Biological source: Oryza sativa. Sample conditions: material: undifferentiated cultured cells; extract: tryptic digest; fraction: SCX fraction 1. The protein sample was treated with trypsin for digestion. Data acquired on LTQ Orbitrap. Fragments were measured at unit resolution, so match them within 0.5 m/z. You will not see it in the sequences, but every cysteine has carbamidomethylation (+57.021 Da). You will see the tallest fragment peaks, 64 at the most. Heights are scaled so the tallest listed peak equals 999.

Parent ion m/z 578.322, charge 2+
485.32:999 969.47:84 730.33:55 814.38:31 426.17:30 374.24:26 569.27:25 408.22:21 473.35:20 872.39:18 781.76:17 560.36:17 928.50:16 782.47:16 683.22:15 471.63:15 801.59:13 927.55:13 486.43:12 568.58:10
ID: SVPAAGEAVNIK
Confidence: high, 99%
Other candidates: none in contention
Matched intensity: 87%
Backbone bonds with an ion: 4 of 11
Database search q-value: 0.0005
Observed mass: 1154.629 Da
Annotated peaks: 485.32 y10 2+; 969.47 y10; 730.33 y7; 426.17 b5; 374.24 y3; 569.27 precursor-H2O 2+; 408.22 b5-H2O; 473.35 y4